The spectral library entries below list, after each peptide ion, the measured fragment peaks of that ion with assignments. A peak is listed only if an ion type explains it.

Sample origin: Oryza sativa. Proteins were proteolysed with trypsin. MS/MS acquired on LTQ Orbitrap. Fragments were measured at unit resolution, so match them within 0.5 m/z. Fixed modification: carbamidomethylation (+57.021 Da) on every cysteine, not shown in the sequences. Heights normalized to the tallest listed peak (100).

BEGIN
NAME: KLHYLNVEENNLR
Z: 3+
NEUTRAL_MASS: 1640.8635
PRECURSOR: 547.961
379.24 [15.2] "b3"
385.50 [16.1] "b6^2"
402.27 [9.5] "y3"
434.87 [99.1] "b7^2"
437.39 [9.8] "y7^2"
499.49 [89.0] "b8^2"
516.33 [47.9] "y4"
564.00 [19.7] "b9^2"
627.39 [17.6] "y5-H2O or a5"
632.35 [10.4] "y10^2"
645.39 [100.0] "y5"
646.56 [17.4] "y5 isotope"
655.49 [19.7] "b5"
701.13 [11.0] "y11^2"
734.52 [12.3] "b12^2"
769.46 [14.2] "b6"
774.38 [85.3] "y6"
775.51 [16.3] "y6 isotope"
868.45 [16.6] "b7"
873.45 [8.5] "y7"
END
Posterior probability: 99%

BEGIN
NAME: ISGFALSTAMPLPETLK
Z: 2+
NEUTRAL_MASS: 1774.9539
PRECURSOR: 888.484
361.25 [2.7] "y3"
458.20 [4.6] "b5-H2O"
476.38 [8.5] "b5"
571.16 [6.0] "b6-H2O"
572.33 [2.8] "b6-H2O isotope"
587.31 [24.8] "y5"
589.29 [15.3] "b6"
658.32 [4.2] "b7-H2O"
797.46 [100.0] "y7"
830.24 [13.9] "b9-H2O"
831.08 [4.5] "b9-H2O isotope"
848.48 [27.7] "b9"
910.48 [3.1] "y8-H2O"
928.47 [58.5] "y8"
951.37 [5.8] "a10"
961.34 [21.1] "b10-H2O"
979.41 [37.5] "b10"
999.45 [28.9] "y9"
1058.47 [3.8] "b11-H2O"
1100.63 [23.1] "y10"
1187.50 [64.3] "y11"
1188.64 [8.2] "y11 isotope"
1189.47 [15.4] "b12"
1300.54 [12.5] "y12"
1371.71 [7.2] "y13"
1415.68 [5.6] "b14"
1629.77 [2.9] "b16"
END
Posterior probability: 99%

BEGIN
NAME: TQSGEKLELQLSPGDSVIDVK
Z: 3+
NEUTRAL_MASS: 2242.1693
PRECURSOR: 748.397
465.49 [29.7] "y9^2"
508.98 [12.4] "y10^2"
557.99 [15.4] "b10^2"
605.50 [13.1] "b11-H2O^2"
614.50 [32.6] "b11^2"
631.41 [10.5] "b6"
648.80 [18.3] "b12-H2O^2"
657.77 [37.7] "b12^2"
660.30 [7.4] "y6"
706.80 [8.1] "b13^2"
735.30 [10.5] "b14^2"
832.40 [12.5] "y8"
833.42 [6.3] "y8 isotope"
873.52 [4.8] "b8"
885.70 [9.1] "b17^2"
929.46 [100.0] "y9"
930.55 [28.6] "y9 isotope"
942.14 [7.0] "b18^2"
986.39 [7.0] "b9"
1007.72 [30.5] "y19^2"
1016.52 [39.8] "y10"
1017.61 [12.3] "y10 isotope"
1049.53 [17.0] "b20^2"
1114.60 [4.8] "b10"
1129.65 [10.8] "y11"
1130.72 [4.5] "y11 isotope"
1227.51 [5.3] "b11"
END
Posterior probability: 99%

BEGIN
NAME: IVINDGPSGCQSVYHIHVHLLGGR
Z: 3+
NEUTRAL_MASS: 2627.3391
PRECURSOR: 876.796
555.13 [2.5] "b5"
730.60 [6.4] "y20^3"
744.63 [5.6] "y13^2"
768.71 [10.6] "y21^3"
806.32 [99.4] "y22^3"
916.99 [8.8] "y16^2"
939.38 [2.7] "b17^2"
960.44 [2.4] "y17^2"
989.13 [4.5] "b18^2"
1008.98 [24.3] "y18^2"
1037.78 [100.0] "y19^2"
1094.98 [13.1] "y20^2"
1152.34 [41.8] "y21^2"
1208.82 [39.6] "y22^2"
END
Posterior probability: 99%

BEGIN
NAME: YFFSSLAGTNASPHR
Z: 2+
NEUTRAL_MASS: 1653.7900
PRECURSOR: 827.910
283.16 [7.3] "a2"
409.35 [42.8] "y3"
496.31 [28.8] "y4"
545.25 [4.9] "b4"
567.31 [15.1] "y5"
599.41 [7.7] "y12^2"
672.83 [20.5] "y13^2"
681.31 [33.9] "y6"
727.22 [22.7] "b6-H2O"
745.09 [18.5] "b6"
782.34 [30.2] "y7"
798.17 [20.3] "b7-H2O"
816.14 [9.1] "b7"
818.84 [31.8] "precursor-H2O^2"
821.37 [7.1] "y8-H2O"
855.55 [5.4] "b8-H2O"
873.17 [5.1] "b8"
892.48 [7.3] "y9-H2O"
893.54 [4.7] "y9-H2O isotope"
910.47 [100.0] "y9"
911.50 [5.2] "y9 isotope"
956.45 [5.5] "b9-H2O"
1005.47 [9.2] "y10-H2O"
1023.42 [16.1] "y10"
1070.42 [5.9] "b10-H2O"
1110.52 [16.0] "y11"
1159.32 [13.6] "b11"
1197.56 [12.7] "y12"
1229.51 [7.0] "b12-NH3"
1246.35 [13.5] "b12"
1344.56 [8.9] "y13"
1480.79 [4.6] "b14"
END
Posterior probability: 99%

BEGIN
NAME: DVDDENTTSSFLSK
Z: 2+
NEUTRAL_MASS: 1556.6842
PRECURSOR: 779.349
234.24 [18.7] "y2"
347.28 [28.8] "y3"
445.24 [12.2] "b4"
494.44 [38.4] "y4"
574.26 [39.9] "b5"
575.27 [10.5] "b5 isotope"
581.35 [48.1] "y5"
605.96 [14.8] "y11-H2O^2"
663.52 [72.8] "y12-H2O^2"
668.37 [82.4] "y6"
672.39 [45.9] "y12^2"
688.21 [27.3] "b6"
769.39 [100.0] "y7"
870.56 [63.2] "y8"
872.25 [23.9] "b8-H2O"
890.18 [29.3] "b8"
959.35 [16.2] "b9-H2O"
966.50 [28.7] "y9-H2O"
977.47 [12.3] "b9"
984.42 [81.6] "y9"
1046.30 [19.1] "b10-H2O"
1064.25 [14.6] "b10"
1095.45 [13.4] "y10-H2O"
1113.51 [34.3] "y10"
1228.59 [37.6] "y11"
1324.40 [66.7] "b12"
1325.47 [15.9] "b12 isotope"
1343.50 [68.5] "y12"
1393.42 [13.9] "b13-H2O"
1411.43 [29.1] "b13"
END
Posterior probability: 99%